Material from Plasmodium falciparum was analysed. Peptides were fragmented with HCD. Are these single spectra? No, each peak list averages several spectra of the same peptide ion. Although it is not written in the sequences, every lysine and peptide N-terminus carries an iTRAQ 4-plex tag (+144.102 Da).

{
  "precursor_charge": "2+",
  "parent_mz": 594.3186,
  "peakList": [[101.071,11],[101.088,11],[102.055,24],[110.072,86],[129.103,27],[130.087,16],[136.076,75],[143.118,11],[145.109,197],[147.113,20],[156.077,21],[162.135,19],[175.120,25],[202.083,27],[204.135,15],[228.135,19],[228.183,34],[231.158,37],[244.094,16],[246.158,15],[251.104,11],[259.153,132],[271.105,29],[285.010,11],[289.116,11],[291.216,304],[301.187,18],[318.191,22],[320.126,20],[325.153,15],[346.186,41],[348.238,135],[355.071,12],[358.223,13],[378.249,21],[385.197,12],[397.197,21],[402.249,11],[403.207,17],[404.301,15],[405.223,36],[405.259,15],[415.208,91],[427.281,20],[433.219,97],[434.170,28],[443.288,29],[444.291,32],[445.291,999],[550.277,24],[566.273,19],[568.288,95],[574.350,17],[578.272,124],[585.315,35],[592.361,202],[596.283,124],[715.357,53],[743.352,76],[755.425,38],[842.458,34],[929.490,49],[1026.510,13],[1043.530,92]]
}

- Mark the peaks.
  [(136.08, "imm(Y)"), (145.11, "whole tag"), (231.16, "a(1)"), (251.10, "SY internal"), (259.15, "b(1)"), (291.22, "y(1)"), (318.19, "a(2)"), (346.19, "b(2)"), (348.24, "y(2)"), (405.22, "a(3)"), (415.21, "b(3)-18"), (427.28, "y(3)-18"), (433.22, "b(3)"), (445.29, "y(3)"), (568.29, "a(4)"), (574.35, "y(4)-18"), (578.27, "b(4)-18"), (585.32, "prec-18(2+)"), (592.36, "y(4)"), (596.28, "b(4)"), (715.36, "a(5)"), (743.35, "b(5)"), (755.43, "y(5)"), (842.46, "y(6)"), (929.49, "y(7)")]

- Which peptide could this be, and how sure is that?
    NSSYFPGK - almost certain

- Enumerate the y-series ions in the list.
  y1, y2, y3, y4, y5, y6 and y7.

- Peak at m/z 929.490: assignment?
  That peak, m/z 929.490, is y(7): the last 7 residues (SSYFPGK), charge 1+.

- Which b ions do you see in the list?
  b1, b2, b3, b4 and b5.